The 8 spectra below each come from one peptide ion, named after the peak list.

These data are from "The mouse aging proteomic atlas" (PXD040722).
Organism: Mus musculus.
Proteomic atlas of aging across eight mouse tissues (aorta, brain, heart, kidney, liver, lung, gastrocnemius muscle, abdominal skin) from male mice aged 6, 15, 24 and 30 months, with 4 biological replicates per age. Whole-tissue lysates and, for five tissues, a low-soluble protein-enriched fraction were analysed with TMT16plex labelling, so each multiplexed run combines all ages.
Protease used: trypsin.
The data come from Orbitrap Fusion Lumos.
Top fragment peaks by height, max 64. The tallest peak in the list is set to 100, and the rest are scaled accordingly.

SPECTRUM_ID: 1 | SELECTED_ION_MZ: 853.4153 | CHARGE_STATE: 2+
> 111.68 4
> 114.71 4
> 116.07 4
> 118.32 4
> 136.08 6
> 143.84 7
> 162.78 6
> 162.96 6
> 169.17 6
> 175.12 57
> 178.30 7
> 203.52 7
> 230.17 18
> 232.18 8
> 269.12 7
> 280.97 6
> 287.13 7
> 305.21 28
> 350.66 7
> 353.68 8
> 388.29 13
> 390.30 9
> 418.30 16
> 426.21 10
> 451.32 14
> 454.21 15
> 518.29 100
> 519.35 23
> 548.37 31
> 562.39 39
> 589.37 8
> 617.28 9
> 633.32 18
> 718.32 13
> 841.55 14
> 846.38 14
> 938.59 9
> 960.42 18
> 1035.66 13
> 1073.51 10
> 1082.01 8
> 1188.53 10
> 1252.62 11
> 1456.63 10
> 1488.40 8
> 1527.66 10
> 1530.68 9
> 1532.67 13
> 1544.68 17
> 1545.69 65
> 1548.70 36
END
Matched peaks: y1 +R at 175.12; y4 +TLE at 518.29; y5 +D at 633.32; y10 at 1252.62; b1 +[+304.2071]-C[+45.9877] at 454.21; b2 +Y at 617.28; b3 +T at 718.32; b4 +Q at 846.38; b5 +N at 960.42; b6 +I at 1073.51; b7 +D at 1188.53; y2-NH3 at 287.13; a1 at 426.21; imm(Y) at 136.08; tag ion at 305.21
ID: [+304.2071]-C[+45.9877]YTQNIDTLER
Confidence: 90%
Close rivals: none
Neutral mass: 1704.816 Da

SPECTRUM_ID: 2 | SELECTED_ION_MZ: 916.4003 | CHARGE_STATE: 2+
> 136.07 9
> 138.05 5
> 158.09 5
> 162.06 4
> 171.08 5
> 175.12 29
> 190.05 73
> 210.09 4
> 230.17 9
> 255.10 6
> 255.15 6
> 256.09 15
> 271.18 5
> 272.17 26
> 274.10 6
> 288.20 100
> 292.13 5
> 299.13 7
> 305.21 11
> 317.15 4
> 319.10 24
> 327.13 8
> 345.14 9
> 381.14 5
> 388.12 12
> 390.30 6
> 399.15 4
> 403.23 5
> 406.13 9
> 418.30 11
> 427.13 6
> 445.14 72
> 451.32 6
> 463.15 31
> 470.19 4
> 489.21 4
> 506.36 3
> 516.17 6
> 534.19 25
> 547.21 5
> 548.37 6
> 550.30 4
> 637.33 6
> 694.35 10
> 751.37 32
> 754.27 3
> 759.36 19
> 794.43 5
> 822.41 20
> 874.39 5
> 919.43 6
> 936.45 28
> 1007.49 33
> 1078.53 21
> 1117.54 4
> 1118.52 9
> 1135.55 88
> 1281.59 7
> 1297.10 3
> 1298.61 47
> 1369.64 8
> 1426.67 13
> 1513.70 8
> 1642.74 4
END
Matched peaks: y1 +R at 175.12; y2 +L at 288.20; y3 +D at 403.23; y4 +F at 550.30; y5 +S at 637.33; y6 +G at 694.35; y7 +G at 751.37; y8 +A at 822.41; y9 +N at 936.45; y10 +A at 1007.49; y11 +A at 1078.53; y12 +G at 1135.55; y13 +Y at 1298.61; y14 +A at 1369.64; y15 +G at 1426.67; y16 +S at 1513.70; y17 +E at 1642.74; b1 +(+42.01)-M(+15.99) at 190.05; b2 +E at 319.10; b3 +S at 406.13; b4 +G at 463.15; b5 +A at 534.19; b7 +YG at 754.27; y1-NH3 at 158.09; y2-NH3 at 271.18; y9-NH3 at 919.43; y12-H2O at 1117.54; y12-NH3 at 1118.52; y13-NH3 at 1281.59; b2-CH4SO at 255.10; b3-H2O at 388.12; b4-CH4SO at 399.15; b4-H2O at 445.14; b5-CH4SO at 470.19; b5-H2O at 516.17; a1 at 162.06; internal ESG-H2O at 256.09; internal ESG at 274.10; internal GAY at 292.13; internal ESGA at 345.14; imm(Y) at 136.07
ID: (+42.01)-M(+15.99)ESGAYGAANAGGSFDLR
Confidence: 99%
Close rivals: none
Bond coverage: 17 of 17; Neutral mass: 1830.786 Da

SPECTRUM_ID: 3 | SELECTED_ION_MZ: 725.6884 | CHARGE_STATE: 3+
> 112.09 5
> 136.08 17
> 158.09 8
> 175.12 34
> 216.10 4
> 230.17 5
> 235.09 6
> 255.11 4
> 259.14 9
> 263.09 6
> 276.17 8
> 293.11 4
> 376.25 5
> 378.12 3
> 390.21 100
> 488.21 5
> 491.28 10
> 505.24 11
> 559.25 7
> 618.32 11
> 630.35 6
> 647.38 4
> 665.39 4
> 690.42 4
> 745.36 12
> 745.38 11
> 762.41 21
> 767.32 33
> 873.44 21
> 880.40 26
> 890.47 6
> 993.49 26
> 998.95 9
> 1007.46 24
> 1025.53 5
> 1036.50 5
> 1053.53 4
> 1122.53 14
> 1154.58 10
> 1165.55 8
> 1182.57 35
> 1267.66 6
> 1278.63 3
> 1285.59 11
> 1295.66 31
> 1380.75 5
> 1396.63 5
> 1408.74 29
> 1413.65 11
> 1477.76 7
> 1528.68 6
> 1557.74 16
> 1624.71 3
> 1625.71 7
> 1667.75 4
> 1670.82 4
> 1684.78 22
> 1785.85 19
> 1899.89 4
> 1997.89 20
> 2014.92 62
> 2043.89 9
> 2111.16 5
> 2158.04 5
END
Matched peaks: y1 +R at 175.12; y2 +T at 276.17; y3 +N at 390.21; y4 +D at 505.24; y5 +L at 618.32; y6 +C[+45.9877] at 767.32; y7 +L at 880.40; y8 +L at 993.49; y9 +E at 1122.53; y10 +Y at 1285.59; y11 +Q at 1413.65; y12 +D at 1528.68; y13 +R at 1684.78; b1 +[+304.2071]-A at 376.25; b2 +D at 491.28; b3 +R at 647.38; b4 +D at 762.41; b5 +Q at 890.47; b6 +Y at 1053.53; b7 +E at 1182.57; b8 +L at 1295.66; b9 +L at 1408.74; b10 +C[+45.9877] at 1557.74; b11 +L at 1670.82; b12 +D at 1785.85; b13 +N at 1899.89; y1-NH3 at 158.09; y2-NH3 at 259.14; y4-NH3 at 488.21; y11-NH3 at 1396.63; y13-NH3 at 1667.75; b3-NH3 at 630.35; b4-NH3 at 745.38; b5-NH3 at 873.44; b6-NH3 at 1036.50; b7-NH3 at 1165.55; b8-NH3 at 1278.63; a6 at 1025.53; a7 at 1154.58; a8 at 1267.66; a9 at 1380.75; internal NT at 216.10; internal LC[+45.9877]-CO at 235.09; internal LC[+45.9877] at 263.09; internal YE at 293.11; internal C[+45.9877]LD at 378.12; imm(R-NH3) at 112.09; imm(Y) at 136.08
ID: [+304.2071]-ADRDQYELLC[+45.9877]LDNTR
Confidence: 90%
Close rivals: none
Neutral mass: 2174.043 Da

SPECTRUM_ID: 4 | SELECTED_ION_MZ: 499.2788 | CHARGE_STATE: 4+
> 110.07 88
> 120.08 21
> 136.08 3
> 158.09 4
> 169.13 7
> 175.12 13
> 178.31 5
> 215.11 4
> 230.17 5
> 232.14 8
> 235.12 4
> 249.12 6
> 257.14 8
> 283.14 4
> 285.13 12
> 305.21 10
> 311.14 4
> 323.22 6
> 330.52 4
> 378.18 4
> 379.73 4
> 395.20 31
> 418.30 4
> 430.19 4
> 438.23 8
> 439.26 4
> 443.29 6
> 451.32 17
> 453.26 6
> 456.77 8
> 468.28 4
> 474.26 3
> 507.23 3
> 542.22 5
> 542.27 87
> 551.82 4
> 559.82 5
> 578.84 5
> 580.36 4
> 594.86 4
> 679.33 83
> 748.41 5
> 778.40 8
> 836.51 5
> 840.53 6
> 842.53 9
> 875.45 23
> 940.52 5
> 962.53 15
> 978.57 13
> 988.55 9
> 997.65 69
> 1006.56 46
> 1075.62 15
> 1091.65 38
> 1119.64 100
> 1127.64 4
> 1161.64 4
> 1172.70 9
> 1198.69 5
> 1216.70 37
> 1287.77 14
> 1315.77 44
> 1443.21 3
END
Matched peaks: y1 +R at 175.12; y2 +G at 232.14; y3 +Y at 395.20; y4 +F at 542.27; y5 +H at 679.33; y6 +V at 778.40; y7 +P at 875.45; y7 2+ at 438.23; b4 2+ at 379.73; b5 2+ +F at 453.26; b6 +T at 1006.56; b7 +L at 1119.64; b8 +P at 1216.70; b9 +V at 1315.77; y1-NH3 at 158.09; y2-NH3 at 215.11; y3-NH3 at 378.18; b8-H2O at 1198.69; a6 at 978.57; a7 at 1091.65; a9 at 1287.77; internal FT at 249.12; internal HF-CO at 257.14; internal FY-CO at 283.14; internal HF at 285.13; internal FY at 311.14; imm(H) at 110.07; imm(F) at 120.08; imm(Y) at 136.08; tag ion at 305.21
ID: (+304.21)-ARPEFTLPVHFYGR
Confidence: 99%
Close rivals: none
Bond coverage: 10 of 13; Neutral mass: 1993.086 Da

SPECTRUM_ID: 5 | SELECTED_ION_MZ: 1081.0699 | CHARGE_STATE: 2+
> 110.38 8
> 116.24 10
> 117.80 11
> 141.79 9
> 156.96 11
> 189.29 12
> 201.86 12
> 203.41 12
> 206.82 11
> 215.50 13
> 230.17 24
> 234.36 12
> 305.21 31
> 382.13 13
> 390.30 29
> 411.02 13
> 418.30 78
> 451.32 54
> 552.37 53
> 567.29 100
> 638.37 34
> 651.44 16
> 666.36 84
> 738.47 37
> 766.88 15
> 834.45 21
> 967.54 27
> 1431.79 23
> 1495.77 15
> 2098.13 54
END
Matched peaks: y1 +K[+304.2071] at 451.32; y2 +T at 552.37; y3 +V at 651.44; y4 +S at 738.47; y6 +ND at 967.54; y11 at 1495.77; b1 +[+304.2071]-L at 418.30; b2 +C[+45.9877] at 567.29; b3 +V at 666.36; b5 +PA at 834.45; a1 at 390.30; a3 at 638.37; tag ion at 305.21
ID: [+304.2071]-LC[+45.9877]VPAM[+15.9949]NVNDSVTK[+304.2071]
Confidence: 90%
Close rivals: none
Neutral mass: 2160.125 Da

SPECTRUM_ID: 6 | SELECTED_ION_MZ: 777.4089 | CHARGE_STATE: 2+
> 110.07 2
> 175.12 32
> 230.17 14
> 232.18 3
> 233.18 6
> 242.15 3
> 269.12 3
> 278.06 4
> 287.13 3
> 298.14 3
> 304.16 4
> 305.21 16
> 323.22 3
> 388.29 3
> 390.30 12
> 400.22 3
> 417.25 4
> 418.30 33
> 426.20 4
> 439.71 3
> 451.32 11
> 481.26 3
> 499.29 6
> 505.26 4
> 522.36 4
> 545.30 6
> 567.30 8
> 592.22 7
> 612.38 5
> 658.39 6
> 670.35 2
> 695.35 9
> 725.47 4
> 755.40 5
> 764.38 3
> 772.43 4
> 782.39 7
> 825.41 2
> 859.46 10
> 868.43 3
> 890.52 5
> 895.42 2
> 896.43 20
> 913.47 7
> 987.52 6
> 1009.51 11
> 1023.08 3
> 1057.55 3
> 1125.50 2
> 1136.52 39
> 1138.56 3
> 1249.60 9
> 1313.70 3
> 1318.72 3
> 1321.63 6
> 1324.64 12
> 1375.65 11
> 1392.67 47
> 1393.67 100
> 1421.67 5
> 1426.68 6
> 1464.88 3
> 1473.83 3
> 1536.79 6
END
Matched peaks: y1 +R at 175.12; y2 +E at 304.16; y3 +L at 417.25; y4 +Q at 545.30; y5 +L at 658.39; y6 +N at 772.43; y7 +S at 859.46; y8 +Q at 987.52; y9 +C[+45.9877] at 1136.52; b1 +[+304.2071]-I at 418.30; b2 +C[+45.9877] at 567.30; b3 +Q at 695.35; b4 +S at 782.39; b5 +N at 896.43; b6 +L at 1009.51; y2-NH3 at 287.13; y3-NH3 at 400.22; y6-NH3 at 755.40; b4-H2O at 764.38; a1 at 390.30; a5 at 868.43; tag ion at 305.21
ID: [+304.2071]-IC[+45.9877]QSNLQLER
Confidence: 90%
Close rivals: none
Neutral mass: 1552.803 Da

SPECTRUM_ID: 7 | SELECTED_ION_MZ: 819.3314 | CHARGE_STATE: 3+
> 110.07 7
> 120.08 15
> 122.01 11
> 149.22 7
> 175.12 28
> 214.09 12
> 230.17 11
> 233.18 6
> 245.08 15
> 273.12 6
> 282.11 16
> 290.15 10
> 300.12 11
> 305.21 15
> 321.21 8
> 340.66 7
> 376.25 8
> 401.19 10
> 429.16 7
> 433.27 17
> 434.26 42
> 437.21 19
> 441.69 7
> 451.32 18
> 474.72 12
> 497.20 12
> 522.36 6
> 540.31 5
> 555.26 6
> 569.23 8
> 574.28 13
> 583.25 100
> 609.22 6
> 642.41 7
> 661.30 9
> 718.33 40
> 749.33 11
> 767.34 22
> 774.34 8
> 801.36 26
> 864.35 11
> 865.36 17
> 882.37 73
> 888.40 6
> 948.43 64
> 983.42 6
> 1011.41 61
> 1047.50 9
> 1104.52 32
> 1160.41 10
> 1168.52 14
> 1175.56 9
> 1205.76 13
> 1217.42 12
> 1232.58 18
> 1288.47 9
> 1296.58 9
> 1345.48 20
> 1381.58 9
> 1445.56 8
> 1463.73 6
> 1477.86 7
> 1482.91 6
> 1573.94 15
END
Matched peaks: y1 +R at 175.12; y2 +D at 290.15; y3 +F at 437.21; y4 +H at 574.28; y5 +S at 661.30; y6 +G at 718.33; y7 +M[+15.9949] at 865.36; y10 +GVF at 1168.52; y12 +GA at 1296.58; b1 +[+304.2071]-E at 434.26; b2 +C[+45.9877] at 583.25; b4 +PS at 767.34; b5 +D at 882.37; b6 +E at 1011.41; b7 +C[+45.9877] at 1160.41; b8 +G at 1217.42; b9 +A at 1288.47; b10 +G at 1345.48; y2-NH3 at 273.12; y7-CH4SO at 801.36; y8-CH4SO at 948.43; y9-CH4SO at 1047.50; y10-CH4SO at 1104.52; y11-CH4SO at 1175.56; y12-CH4SO at 1232.58; y13-CH4SO at 1381.58; b4-H2O at 749.33; b5-H2O at 864.35; a2 at 555.26; internal DE at 245.08; internal PSD-H2O at 282.11; internal PSD at 300.12; internal PSDE at 429.16; imm(H) at 110.07; imm(F) at 120.08; tag ion at 305.21
ID: [+304.2071]-EC[+45.9877]PSDEC[+45.9877]GAGVFM[+15.9949]GSHFDR
Confidence: 90%
Close rivals: none
Neutral mass: 2454.972 Da

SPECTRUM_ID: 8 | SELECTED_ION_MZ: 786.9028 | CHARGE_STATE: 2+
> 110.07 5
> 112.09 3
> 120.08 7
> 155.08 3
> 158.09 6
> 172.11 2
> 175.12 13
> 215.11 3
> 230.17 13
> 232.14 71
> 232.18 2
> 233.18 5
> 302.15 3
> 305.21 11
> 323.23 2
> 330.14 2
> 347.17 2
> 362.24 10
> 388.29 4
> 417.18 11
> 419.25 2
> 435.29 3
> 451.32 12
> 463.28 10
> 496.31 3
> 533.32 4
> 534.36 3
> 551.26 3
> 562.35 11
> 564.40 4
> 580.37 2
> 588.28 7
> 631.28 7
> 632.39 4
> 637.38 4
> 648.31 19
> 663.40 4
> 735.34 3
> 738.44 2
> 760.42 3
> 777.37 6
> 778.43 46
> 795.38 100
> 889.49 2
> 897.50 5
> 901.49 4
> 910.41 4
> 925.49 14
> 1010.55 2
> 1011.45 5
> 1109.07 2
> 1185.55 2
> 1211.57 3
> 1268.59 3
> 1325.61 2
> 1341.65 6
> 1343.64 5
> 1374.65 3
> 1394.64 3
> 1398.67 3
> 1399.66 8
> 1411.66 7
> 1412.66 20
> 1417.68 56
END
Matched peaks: y1 +R at 175.12; y2 +G at 232.14; y3 +D at 347.17; y5 +GF at 551.26; y6 +P at 648.31; y7 +F at 795.38; y8 +D at 910.41; y9 +T at 1011.45; y11 +TV at 1211.57; b1 +(+304.21)-G at 362.24; b2 +T at 463.28; b3 +V at 562.35; b4 +T at 663.40; b5 +D at 778.43; b6 +F at 925.49; b10 at 1341.65; y1-NH3 at 158.09; y2-NH3 at 215.11; y3-NH3 at 330.14; y6-NH3 at 631.28; y7-H2O at 777.37; b5-H2O at 760.42; a2 at 435.29; a3 at 534.36; a6 at 897.50; internal PG at 155.08; internal FPG at 302.15; internal DFPG at 417.18; imm(R-NH3) at 112.09; imm(F) at 120.08; tag ion at 305.21
ID: (+304.21)-GTVTDFPGFDGR
Confidence: 99%
Close rivals: none
Bond coverage: 10 of 11; Neutral mass: 1571.791 Da